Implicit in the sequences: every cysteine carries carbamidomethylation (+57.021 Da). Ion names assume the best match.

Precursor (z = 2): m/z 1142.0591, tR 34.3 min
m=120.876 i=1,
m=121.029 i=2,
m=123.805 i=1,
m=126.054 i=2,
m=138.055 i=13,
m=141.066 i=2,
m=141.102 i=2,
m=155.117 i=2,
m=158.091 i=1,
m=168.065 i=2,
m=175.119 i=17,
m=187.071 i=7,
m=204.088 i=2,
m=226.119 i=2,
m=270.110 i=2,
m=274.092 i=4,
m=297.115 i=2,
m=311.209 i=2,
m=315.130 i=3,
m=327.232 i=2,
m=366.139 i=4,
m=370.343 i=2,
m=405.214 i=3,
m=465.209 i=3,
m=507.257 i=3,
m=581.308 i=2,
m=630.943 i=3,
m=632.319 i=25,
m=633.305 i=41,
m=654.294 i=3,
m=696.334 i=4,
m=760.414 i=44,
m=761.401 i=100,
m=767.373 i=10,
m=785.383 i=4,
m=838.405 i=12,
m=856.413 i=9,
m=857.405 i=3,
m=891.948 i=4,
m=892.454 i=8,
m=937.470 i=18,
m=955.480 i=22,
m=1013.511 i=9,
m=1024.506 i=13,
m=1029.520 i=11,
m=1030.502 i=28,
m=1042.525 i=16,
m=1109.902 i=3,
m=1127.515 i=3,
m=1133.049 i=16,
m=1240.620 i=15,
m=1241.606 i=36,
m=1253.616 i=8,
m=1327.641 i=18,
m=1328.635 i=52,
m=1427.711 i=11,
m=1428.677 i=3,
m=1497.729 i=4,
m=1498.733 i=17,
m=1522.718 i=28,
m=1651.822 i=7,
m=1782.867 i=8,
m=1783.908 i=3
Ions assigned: 761.401 = y6; 1328.635 = y12; 633.305 = y5; 1241.606 = y11; 1522.718 = b18; 1030.502 = y9; 955.480 = b12; 937.470 = b12-H2O; 175.119 = y1; 1498.733 = y14; 1133.049 = precursor-H2O 2+; 1042.525 = b13; 1024.506 = b13-H2O; 838.405 = b11-H2O; 1427.711 = y13; 767.373 = b10-H2O; 1013.511 = y21 2+; 856.413 = b11; 1782.867 = y18; 892.454 = y18 2+ isotope; 1253.616 = b15; 1651.822 = y16-NH3; 187.071 = internal GE; 891.948 = y18 2+; 785.383 = b10; 405.214 = y3; 315.130 = b4; 1127.515 = y10-NH3; 654.294 = b9-H2O; 270.110 = internal PGD; 297.115 = b4-H2O; 158.091 = y1-NH3
Proposed peptide: AGEGSVGGGLAVSPNPGDKPMTQ(+0.98)R
Est. probability: 0.99
Mods: deamidation on Q23
Formula: C94H155N29O35S
Error: +3.3 ppm

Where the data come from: The biological source of the sample is Homo sapiens. Proteolysis: trypsin. The technique used to fragment the peptides was HCD.